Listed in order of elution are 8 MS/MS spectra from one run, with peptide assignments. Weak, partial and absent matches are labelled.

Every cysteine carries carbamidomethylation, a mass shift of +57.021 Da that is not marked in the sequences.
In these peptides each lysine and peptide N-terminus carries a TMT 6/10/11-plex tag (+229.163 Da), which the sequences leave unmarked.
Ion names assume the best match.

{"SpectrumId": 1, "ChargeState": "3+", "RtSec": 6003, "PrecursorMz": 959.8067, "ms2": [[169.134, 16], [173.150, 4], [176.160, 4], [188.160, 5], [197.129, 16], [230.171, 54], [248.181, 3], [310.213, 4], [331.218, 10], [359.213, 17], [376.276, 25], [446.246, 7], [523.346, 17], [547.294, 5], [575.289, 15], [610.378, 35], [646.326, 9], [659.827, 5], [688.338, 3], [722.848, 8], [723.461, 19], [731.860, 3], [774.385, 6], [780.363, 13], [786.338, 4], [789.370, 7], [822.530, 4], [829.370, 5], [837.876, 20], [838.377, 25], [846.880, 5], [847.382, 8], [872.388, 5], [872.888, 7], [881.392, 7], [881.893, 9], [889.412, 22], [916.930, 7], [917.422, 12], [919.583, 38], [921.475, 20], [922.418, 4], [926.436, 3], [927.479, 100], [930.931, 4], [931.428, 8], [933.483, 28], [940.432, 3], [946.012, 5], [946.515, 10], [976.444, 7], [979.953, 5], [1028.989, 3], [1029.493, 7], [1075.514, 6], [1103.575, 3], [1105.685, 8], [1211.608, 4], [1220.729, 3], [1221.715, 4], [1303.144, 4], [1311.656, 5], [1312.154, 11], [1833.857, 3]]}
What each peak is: 376.276 (y1 +K); 523.346 (y2 +F); 610.378 (y3 +S); 723.461 (y4 +I); 822.530 (y5 +V); 919.583 (y6 +P); 1105.685 (y8 +SV); 359.213 (b1 +E); 446.246 (b2 +S); 575.289 (b3 +E); 646.326 (b4 +A); 774.385 (b5 +Q); 889.412 (b6 +D); 976.444 (b7 +S); 1075.514 (b8 +V); 659.827 (b10^2 +SR); 688.338 (b11^2 +G); 946.012 (y16-H3PO4^2); 872.388 (b6-NH3); 722.848 (b12-H3PO4^2); 780.363 (b13-H3PO4^2); 837.876 (b14-H3PO4^2); 881.392 (b15-H3PO4^2); 930.931 (b16-H3PO4^2); 1028.989 (b18-H3PO4^2); 331.218 (a1); 547.294 (a3); 169.134 (internal VP-CO); 197.129 (internal VP); 310.213 (internal PVI); 230.171 (cleaved tag); 838.377 (b14-H3PO4^2 isotope); 881.893 (b15-H3PO4^2 isotope); 931.428 (b16-H3PO4^2 isotope); 946.515 (y16-H3PO4^2 isotope); 1029.493 (b18-H3PO4^2 isotope)
Proposed peptide: ESEAQDSVSRGS(+79.97)DDSVPVISFK (confidence 98%)
Modified residues: phosphorylation on S12
Chemical formula: C113[13C]8H196N29[15N]2O47P
Bond coverage: 17 of 21

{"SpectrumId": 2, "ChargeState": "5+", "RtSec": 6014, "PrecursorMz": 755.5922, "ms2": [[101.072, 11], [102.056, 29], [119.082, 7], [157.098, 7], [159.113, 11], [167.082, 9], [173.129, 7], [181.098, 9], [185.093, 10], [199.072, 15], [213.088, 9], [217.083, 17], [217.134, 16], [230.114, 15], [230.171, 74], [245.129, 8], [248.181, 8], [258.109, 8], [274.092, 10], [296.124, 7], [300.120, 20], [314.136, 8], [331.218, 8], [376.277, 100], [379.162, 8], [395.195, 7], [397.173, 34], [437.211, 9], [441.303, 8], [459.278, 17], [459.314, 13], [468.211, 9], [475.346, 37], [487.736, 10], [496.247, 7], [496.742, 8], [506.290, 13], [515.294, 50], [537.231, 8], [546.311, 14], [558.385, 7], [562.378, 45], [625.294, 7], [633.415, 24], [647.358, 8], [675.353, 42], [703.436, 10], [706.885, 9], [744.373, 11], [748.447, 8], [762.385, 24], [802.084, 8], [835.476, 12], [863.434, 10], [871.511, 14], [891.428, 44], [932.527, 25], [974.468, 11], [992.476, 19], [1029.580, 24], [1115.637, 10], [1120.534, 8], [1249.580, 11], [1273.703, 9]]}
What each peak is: 376.277 (y1 +K); 475.346 (y2 +V); 562.378 (y3 +S); 633.415 (y4 +A); 748.447 (y5 +D); 835.476 (y6 +S); 932.527 (y7 +P); 1029.580 (y8 +P); 515.294 (y8^2); 1273.703 (y10 +PF); 331.218 (b1 +T); 459.278 (b2 +Q); 546.311 (b3 +S); 675.353 (b4 +E); 762.385 (b5 +S); 891.428 (b6 +E); 992.476 (b7 +T); 1120.534 (b8 +Q); 1249.580 (b9 +E); 506.290 (y8-H2O^2); 744.373 (b5-H2O); 974.468 (b7-H2O); 647.358 (a4); 863.434 (a6); 157.098 (internal PS-CO); 167.082 (internal PS-H2O); 185.093 (internal PS); 199.072 (internal SE-H2O); 217.083 (internal SE); 217.134 (internal PF-CO); 230.114 (internal TQ); 245.129 (internal PF); 258.109 (internal QE); 296.124 (internal PSE-H2O); 300.120 (internal PSD); 314.136 (internal PSE); 397.173 (internal PPSD); 441.303 (internal TK-H2O); 459.314 (internal TK); 468.211 (internal PPSDA); 558.385 (internal VTK); 703.436 (internal TKPF); 871.511 (internal PSEVTK); 101.072 (immonium Q); 102.056 (immonium E); 230.171 (cleaved tag)
Proposed peptide: TQSESETQESLT(+79.97)PSEVTKPFPPSDASVK (confidence 55%) or TQSESETQESLTPS(+79.97)EVTKPFPPSDASVK (confidence 15%) or TQSESETQES(+79.97)LTPSEVTKPFPPSDASVK (confidence 15%) or TQSESETQESLTPSEVT(+79.97)KPFPPSDASVK (confidence 10%)

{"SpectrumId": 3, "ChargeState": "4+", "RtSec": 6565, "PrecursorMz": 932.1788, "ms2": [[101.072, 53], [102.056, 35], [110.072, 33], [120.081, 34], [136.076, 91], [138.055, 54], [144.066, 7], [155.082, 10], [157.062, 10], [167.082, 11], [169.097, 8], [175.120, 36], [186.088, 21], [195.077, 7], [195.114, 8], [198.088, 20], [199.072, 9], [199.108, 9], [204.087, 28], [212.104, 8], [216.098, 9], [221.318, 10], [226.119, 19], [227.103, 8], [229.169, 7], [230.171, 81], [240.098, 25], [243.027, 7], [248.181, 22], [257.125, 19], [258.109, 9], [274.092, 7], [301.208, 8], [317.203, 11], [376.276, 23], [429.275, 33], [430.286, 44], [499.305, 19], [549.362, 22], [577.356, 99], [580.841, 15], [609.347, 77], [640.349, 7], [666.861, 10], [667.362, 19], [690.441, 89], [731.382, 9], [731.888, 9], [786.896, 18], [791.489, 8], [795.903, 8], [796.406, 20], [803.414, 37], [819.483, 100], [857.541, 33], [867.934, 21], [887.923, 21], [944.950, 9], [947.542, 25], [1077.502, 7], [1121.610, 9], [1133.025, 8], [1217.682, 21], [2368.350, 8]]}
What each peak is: 175.120 (y1 +R); 857.541 (y5); 429.275 (y5^2); 317.203 (b1 +S); 430.286 (b2 +L); 577.356 (b3 +F); 690.441 (b4 +L); 819.483 (b5 +E); 947.542 (b6 +Q); 1121.610 (b8 +SS); 499.305 (y7-H3PO4^2); 580.841 (y8-H3PO4^2); 1217.682 (y9-H3PO4); 609.347 (y9-H3PO4^2); 666.861 (y10-H3PO4^2); 731.382 (y11-H3PO4^2); 795.903 (y12-H3PO4^2); 549.362 (a3); 791.489 (a5); 186.088 (internal GQ); 198.088 (internal QS-H2O); 199.108 (internal PE-CO); 216.098 (internal QS); 227.103 (internal PE); 240.098 (internal EQ-H2O); 257.125 (internal AGQ); 258.109 (internal EQ); 101.072 (immonium Q); 102.056 (immonium E); 120.081 (immonium F); 136.076 (immonium Y); 230.171 (cleaved tag); 731.888 (y11-H3PO4^2 isotope)
Proposed peptide: SLFLEQSSAGQYTNS(+79.97)DEEDGYAS(+79.97)PEVKR (confidence 30%) or SLFLEQSSAGQY(+79.97)TNSDEEDGYAS(+79.97)PEVKR (confidence 30%) or SLFLEQSSAGQYT(+79.97)NSDEEDGYAS(+79.97)PEVKR (confidence 20%) or SLFLEQS(+79.97)SAGQYTNSDEEDGYAS(+79.97)PEVKR (confidence 5%)

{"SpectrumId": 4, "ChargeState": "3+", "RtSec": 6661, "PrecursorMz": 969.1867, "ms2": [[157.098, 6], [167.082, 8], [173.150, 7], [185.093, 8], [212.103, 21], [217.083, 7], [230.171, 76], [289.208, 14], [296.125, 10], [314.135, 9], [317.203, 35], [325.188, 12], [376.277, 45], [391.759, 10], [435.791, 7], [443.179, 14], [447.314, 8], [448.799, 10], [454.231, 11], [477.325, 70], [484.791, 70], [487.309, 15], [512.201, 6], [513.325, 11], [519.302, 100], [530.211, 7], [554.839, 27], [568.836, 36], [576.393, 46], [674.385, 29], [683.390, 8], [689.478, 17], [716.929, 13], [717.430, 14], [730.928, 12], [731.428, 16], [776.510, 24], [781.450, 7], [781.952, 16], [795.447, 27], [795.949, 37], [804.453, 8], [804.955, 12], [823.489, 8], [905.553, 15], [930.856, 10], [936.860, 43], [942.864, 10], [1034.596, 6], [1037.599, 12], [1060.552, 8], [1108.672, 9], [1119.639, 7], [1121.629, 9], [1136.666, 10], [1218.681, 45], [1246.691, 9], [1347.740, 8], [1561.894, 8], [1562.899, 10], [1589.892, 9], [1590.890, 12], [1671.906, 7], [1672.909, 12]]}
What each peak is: 376.277 (y1 +K); 477.325 (y2 +T); 576.393 (y3 +V); 689.478 (y4 +L); 776.510 (y5 +S); 905.553 (y6 +E); 1034.596 (y7 +E); 1121.629 (y8 +S); 1218.681 (y9 +P); 1671.906 (y13); 317.203 (b1 +S); 513.325 (b3 +PV); 391.759 (b5^2 +LR); 484.791 (b7^2 +AD); 1037.599 (b8-H3PO4); 519.302 (b8-H3PO4^2); 1136.666 (b9-H3PO4); 568.836 (b9-H3PO4^2); 674.385 (b11-H3PO4^2); 730.928 (b12-H3PO4^2); 1589.892 (b13-H3PO4); 795.447 (b13-H3PO4^2); 289.208 (a1); 157.098 (internal PS-CO); 167.082 (internal PS-H2O); 185.093 (internal PS); 212.103 (internal PN); 217.083 (internal SE); 296.125 (internal EPS-H2O); 314.135 (internal EPS); 325.188 (internal PNL); 443.179 (internal EPSE); 454.231 (internal PNLE); 530.211 (internal PSEES); 230.171 (cleaved tag); 731.428 (b12-H3PO4^2 isotope); 795.949 (b13-H3PO4^2 isotope); 1590.890 (b13-H3PO4 isotope); 1672.909 (y13 isotope)
Proposed peptide: SPVLRADS(+79.97)VPNLEPSEESLVTK (confidence 99%)
Modified residues: phosphorylation on S8
Chemical formula: C118[13C]8H212N29[15N]2O44P
Bond coverage: 14 of 21
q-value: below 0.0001

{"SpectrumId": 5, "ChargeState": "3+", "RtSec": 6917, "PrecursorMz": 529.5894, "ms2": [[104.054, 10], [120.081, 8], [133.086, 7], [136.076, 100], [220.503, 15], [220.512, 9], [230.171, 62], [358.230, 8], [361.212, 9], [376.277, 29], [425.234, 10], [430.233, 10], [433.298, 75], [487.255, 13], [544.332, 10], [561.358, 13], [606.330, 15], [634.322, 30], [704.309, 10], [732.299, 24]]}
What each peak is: 376.277 (y1 +K); 433.298 (y2 +G); 561.358 (y3 +Q); 361.212 (b1 +M); 732.299 (b4 +S(+79.97)GF); 544.332 (y3-NH3); 430.233 (b2-H3PO4); 487.255 (b3-H3PO4); 634.322 (b4-H3PO4); 704.309 (a4); 104.054 (immonium M); 120.081 (immonium F); 136.076 (immonium Y); 230.171 (cleaved tag)
Proposed peptide: MS(+79.97)GFMYQGK (confidence 99%)
Modified residues: phosphorylation on S2
Chemical formula: C62[13C]8H110N13[15N]2O20PS2
Bond coverage: 5 of 8
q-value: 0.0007

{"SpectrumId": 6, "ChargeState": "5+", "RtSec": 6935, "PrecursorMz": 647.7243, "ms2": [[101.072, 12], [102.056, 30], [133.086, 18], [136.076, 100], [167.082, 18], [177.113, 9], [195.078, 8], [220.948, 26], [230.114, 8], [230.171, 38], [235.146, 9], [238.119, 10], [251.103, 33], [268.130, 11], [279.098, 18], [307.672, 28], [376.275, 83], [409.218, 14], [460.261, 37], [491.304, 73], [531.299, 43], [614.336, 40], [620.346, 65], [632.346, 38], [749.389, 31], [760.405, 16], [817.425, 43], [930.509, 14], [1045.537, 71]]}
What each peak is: 376.275 (y1 +K); 491.304 (y2 +D); 620.346 (y3 +E); 749.389 (y4 +E); 460.261 (b2 +TE); 531.299 (b3 +A); 632.346 (b4 +T); 760.405 (b5 +Q); 817.425 (b6 +G); 930.509 (b7 +L); 1045.537 (b8 +D); 614.336 (b4-H2O); 230.114 (internal TQ); 251.103 (internal DY-CO); 279.098 (internal DY); 101.072 (immonium Q); 102.056 (immonium E); 136.076 (immonium Y); 230.171 (cleaved tag)
Proposed peptide: TEATQGLDYVPSAGTIS(+79.97)PTSSLEEDK (confidence 40%) or TEATQGLDYVPS(+79.97)AGTISPTSSLEEDK (confidence 10%) or TEATQGLDYVPSAGTISPTSS(+79.97)LEEDK (confidence 10%) or TEATQGLDYVPSAGTISPTS(+79.97)SLEEDK (confidence 10%) or something else (confidence 30%)

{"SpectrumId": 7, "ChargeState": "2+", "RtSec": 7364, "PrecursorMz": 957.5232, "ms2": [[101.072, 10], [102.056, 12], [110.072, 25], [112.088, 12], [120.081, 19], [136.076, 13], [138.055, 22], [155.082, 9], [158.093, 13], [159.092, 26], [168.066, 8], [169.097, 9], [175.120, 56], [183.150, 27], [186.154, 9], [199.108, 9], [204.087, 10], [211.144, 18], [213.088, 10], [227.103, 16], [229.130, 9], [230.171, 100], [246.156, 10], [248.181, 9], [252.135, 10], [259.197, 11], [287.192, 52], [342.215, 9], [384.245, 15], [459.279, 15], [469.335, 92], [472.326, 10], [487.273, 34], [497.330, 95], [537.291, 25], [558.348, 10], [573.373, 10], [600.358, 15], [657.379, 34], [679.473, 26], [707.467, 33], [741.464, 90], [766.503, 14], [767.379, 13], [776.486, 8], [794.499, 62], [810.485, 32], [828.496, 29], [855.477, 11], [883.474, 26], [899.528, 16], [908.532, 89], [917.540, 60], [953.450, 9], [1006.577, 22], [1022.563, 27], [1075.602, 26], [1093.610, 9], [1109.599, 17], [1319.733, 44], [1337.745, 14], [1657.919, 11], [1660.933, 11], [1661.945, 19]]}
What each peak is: 175.120 (y1 +R); 246.156 (y2 +A); 472.326 (y4 +LL); 573.373 (y5 +T); 741.464 (y7 +PA); 287.192 (b1 +G); 384.245 (b2 +P); 497.330 (b3 +L); 707.467 (b5 +PL); 794.499 (b6 +S); 1006.577 (b8 +PD); 158.093 (y1-NH3); 229.130 (y2-NH3); 342.215 (y3-NH3); 810.485 (y8-H3PO4); 1022.563 (y10-H3PO4); 1109.599 (y11-H3PO4); 1319.733 (y13-H3PO4); 776.486 (b6-H2O); 1075.602 (b9-H3PO4); 259.197 (a1); 469.335 (a3); 679.473 (a5); 766.503 (a6); 908.532 (parent-H3PO4^2); 169.097 (internal PA); 183.150 (internal PL-CO); 211.144 (internal PL); 213.088 (internal PD); 112.088 (immonium R-NH3); 230.171 (cleaved tag)
Proposed peptide: GPLPLSPDS(+79.97)PATLLAR (confidence 99%)
Modified residues: phosphorylation on S9
Chemical formula: C80[13C]4H142N20[15N]O27P
Bond coverage: 11 of 15

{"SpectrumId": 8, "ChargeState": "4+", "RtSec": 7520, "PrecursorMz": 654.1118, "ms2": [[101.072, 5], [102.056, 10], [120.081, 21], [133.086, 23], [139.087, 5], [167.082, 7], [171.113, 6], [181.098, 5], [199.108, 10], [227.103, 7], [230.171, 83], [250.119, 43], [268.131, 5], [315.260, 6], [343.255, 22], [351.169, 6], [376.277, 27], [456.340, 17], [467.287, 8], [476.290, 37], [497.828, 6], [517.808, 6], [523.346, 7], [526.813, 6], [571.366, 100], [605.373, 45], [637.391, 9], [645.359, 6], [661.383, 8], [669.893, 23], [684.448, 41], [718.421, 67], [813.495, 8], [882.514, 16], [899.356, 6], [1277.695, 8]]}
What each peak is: 376.277 (y1 +K); 523.346 (y2 +F); 637.391 (y3 +N); 497.828 (y4^2 +K); 605.373 (y6^2 +SQ); 669.893 (y7^2 +E); 718.421 (y8^2 +P); 343.255 (b1 +L); 456.340 (b2 +I); 571.366 (b3 +D); 684.448 (b4 +L); 813.495 (b5 +E); 661.383 (y7-NH3^2); 882.514 (b6-H3PO4); 315.260 (a1); 171.113 (internal PT-CO); 181.098 (internal PT-H2O); 199.108 (internal PT); 227.103 (internal PE); 101.072 (immonium Q); 102.056 (immonium E); 120.081 (immonium F); 230.171 (cleaved tag)
Proposed peptide: LIDLES(+79.97)PTPESQKNFK (confidence 80%) or LIDLESPT(+79.97)PESQKNFK (confidence 20%)

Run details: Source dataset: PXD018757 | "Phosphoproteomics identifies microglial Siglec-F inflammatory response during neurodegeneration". organism=Mus musculus. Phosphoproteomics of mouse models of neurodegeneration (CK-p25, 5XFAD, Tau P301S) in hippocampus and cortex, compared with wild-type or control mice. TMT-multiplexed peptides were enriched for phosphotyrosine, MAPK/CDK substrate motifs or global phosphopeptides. Sample details: method: TMT labelled, phosphopeptide enrichment, LC-MS/MS. Protein digestion was performed with trypsin. The peptide ions were fragmented by HCD.